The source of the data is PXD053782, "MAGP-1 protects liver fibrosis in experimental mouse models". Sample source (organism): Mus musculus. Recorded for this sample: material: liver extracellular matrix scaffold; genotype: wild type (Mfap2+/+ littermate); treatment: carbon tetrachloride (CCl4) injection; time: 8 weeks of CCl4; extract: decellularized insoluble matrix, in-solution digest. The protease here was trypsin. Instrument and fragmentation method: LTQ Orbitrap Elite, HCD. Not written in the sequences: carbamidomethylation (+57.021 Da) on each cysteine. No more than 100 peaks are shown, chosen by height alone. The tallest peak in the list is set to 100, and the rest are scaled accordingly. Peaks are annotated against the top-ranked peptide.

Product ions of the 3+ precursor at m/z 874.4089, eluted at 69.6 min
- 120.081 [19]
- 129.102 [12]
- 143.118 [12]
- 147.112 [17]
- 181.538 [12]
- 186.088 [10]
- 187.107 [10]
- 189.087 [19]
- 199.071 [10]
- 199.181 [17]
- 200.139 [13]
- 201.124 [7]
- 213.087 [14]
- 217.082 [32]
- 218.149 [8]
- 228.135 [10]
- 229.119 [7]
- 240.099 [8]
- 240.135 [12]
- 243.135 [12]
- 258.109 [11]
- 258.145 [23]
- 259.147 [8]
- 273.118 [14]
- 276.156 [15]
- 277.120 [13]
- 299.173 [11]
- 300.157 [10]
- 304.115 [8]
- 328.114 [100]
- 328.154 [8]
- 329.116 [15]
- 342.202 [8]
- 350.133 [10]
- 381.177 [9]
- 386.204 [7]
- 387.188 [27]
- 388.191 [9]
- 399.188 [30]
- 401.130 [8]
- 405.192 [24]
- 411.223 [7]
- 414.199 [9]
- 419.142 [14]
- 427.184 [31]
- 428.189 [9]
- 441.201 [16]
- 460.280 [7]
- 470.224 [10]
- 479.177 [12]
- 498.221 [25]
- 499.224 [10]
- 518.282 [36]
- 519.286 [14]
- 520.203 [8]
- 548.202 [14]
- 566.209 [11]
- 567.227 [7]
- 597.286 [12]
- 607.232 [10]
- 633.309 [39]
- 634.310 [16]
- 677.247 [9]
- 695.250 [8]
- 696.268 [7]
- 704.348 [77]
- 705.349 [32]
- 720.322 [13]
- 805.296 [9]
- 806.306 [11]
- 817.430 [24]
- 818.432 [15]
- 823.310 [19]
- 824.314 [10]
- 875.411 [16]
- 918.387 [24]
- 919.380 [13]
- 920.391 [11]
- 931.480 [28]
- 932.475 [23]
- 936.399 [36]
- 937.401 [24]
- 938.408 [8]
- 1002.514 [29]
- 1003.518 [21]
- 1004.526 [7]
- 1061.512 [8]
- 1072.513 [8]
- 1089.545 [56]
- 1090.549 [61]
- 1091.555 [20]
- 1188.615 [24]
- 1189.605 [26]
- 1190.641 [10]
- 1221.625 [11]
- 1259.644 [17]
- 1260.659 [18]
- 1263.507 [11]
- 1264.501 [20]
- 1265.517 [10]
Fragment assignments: 147.112 = y(1) +K, 276.156 = y(2) +E, 405.192 = y(3) +E, 518.282 = y(4) +I, 633.309 = y(5) +D, 704.348 = y(6) +A, 817.430 = y(7) +I, 931.480 = y(8) +N, 1002.514 = y(9) +A, 1089.545 = y(10) +S, 1188.615 = y(11) +V, 1259.644 = y(12) +A, 217.082 = b(2) +SE, 304.115 = b(3) +S, 419.142 = b(4) +D, 566.209 = b(5) +F, 695.250 = b(6) +E, 823.310 = b(7) +Q, 936.399 = b(8) +L, 1263.507 = b(11) +PDD, 129.102 = y(1)-H2O, 258.145 = y(2)-H2O, 387.188 = y(3)-H2O, 1072.513 = y(10)-NH3, 199.071 = b(2)-H2O, 401.130 = b(4)-H2O, 548.202 = b(5)-H2O, 677.247 = b(6)-H2O, 805.296 = b(7)-H2O, 918.387 = b(8)-H2O, 189.087 = a(2), 186.088 = int AN, 187.107 = int VS, 200.139 = int NI-CO, 201.124 = int DI-CO, 213.087 = int PD, 228.135 = int NI, 229.119 = int DI, 240.099 = int EQ-H2O, 243.135 = int IE, 258.109 = int EQ, 273.118 = int SAN, 277.120 = int FE, 299.173 = int ANI, 300.157 = int IAD, 328.114 = int PDD, 350.133 = int SDF, 386.204 = int SANI, 414.199 = int NIAD, 427.184 = int PDDV, 441.201 = int LPDD, 479.177 = int ESDF, 498.221 = int PDDVA, 520.203 = int DFEQ, 597.286 = int PDDVAV, 120.081 = F immonium, 259.147 = y(2)-H2O isotope, 329.116 = int PDD isotope, 388.191 = y(3)-H2O isotope, 428.189 = int PDDV isotope, 499.224 = int PDDVA isotope, 519.286 = y(4) isotope, 634.310 = y(5) isotope, 705.349 = y(6) isotope, 818.432 = y(7) isotope, 824.314 = b(7) isotope, 932.475 = y(8) isotope, 937.401 = b(8) isotope, 938.408 = b(8) 2nd isotope, 1003.518 = y(9) isotope, 1004.526 = y(9) 2nd isotope, 1090.549 = y(10) isotope, 1091.555 = y(10) 2nd isotope
Peptide: SESDFEQLPDDVAVSANIADIEEK
How sure: very strong
Theoretical neutral mass: 2620.2028 Da | Bonds covered: 20 of 23 | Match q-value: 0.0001 | Order taken from the database: S1-E2, P9-D11